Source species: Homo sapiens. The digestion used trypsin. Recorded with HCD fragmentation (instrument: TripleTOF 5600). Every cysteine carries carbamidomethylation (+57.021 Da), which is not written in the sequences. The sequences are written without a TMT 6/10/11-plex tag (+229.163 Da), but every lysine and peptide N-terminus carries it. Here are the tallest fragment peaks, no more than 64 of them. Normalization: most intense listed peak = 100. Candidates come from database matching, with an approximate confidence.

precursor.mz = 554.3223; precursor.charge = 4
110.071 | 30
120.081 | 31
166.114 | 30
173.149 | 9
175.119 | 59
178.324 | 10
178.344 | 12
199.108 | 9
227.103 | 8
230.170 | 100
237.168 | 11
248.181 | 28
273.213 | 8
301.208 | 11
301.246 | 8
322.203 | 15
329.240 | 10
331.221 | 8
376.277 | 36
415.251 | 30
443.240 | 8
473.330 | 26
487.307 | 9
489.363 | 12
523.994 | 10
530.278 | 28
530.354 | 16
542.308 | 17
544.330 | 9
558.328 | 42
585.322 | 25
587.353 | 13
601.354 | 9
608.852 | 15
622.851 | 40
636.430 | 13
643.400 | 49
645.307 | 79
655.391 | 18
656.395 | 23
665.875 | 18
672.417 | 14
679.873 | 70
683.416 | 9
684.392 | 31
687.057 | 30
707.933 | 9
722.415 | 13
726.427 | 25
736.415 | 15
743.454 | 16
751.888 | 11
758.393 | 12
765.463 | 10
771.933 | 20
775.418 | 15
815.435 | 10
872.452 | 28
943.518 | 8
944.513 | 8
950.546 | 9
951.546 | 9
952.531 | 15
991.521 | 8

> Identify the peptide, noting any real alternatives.
ANDDLKENIAIVERR
Estimated confidence: almost certain, 99%

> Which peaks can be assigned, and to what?
175.119 (y(1) +R), 331.221 (y(2) +R), 166.114 (y(2)²⁺), 672.417 (y(5) +IVE), 743.454 (y(6) +A), 523.994 (y(11)³⁺), 301.208 (b(1) +A), 415.251 (b(2) +N), 530.278 (b(3) +D), 645.307 (b(4) +D), 758.393 (b(5) +L), 558.328 (b(6)²⁺ +K), 622.851 (b(7)²⁺ +E), 679.873 (b(8)²⁺ +N), 736.415 (b(9)²⁺ +I), 771.933 (b(10)²⁺ +A), 443.240 (y(3)-NH3), 542.308 (y(4)-NH3), 655.391 (y(5)-NH3), 726.427 (y(6)-NH3), 273.213 (a(1)), 487.307 (internal KE), 601.354 (internal KEN), 230.170 (intact tag)

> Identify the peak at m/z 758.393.
The peak at m/z 758.393 is the ion b(5), which here means the first 5 residues (ANDDL), charge 1+.